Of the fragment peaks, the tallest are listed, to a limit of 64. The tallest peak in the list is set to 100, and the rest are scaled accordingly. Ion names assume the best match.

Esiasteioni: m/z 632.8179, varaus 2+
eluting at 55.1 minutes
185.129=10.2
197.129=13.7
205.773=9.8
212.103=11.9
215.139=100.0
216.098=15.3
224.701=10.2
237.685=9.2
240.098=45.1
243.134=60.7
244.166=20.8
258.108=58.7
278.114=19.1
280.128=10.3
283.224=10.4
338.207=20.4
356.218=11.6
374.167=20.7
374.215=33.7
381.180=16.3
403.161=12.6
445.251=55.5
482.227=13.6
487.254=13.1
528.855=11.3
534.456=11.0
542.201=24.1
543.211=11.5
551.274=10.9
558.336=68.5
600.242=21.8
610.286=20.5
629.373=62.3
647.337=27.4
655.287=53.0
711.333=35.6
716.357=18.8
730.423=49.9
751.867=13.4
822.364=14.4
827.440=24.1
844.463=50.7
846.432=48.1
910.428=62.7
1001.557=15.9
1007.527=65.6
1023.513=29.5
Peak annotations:
y3+ 374.215
y4+ 445.251
y5+ 558.336
y6+ 629.373
y7+ 730.423
y8+ 844.463
y9+ 1007.527
b2+ 258.108
y8-NH3+ 827.440
b2-H2O+ 240.098
b3-H2O+ 403.161
Suggested sequence: EQYNTALAAQR [high]
Formula: C53H85N17O19
Error: +0.4 ppm
Share of listed intensity explained: 39%
Taxon: Chlorobaculum tepidum
Order not shown by the fragments: E1-Q2, A9-R11
Another precursor seems to contribute: EIIAQTGATSM[Oxidation]K, charge 2, m/z 633.32; its peaks: b2+ 243.134, b3+ 356.218, y3+ 381.180, y4+ 482.227, y6+ 610.286, y7+ 711.333, y9+ 910.428, y10+ 1023.513

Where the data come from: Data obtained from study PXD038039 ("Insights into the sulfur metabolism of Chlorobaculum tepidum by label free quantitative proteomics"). organism=Chlorobaculum tepidum TLS. Recorded for this sample: material: whole cell lysate; time: 20 hours post incubation. The enzyme used for digestion was trypsin. Spectra were acquired by HCD fragmentation.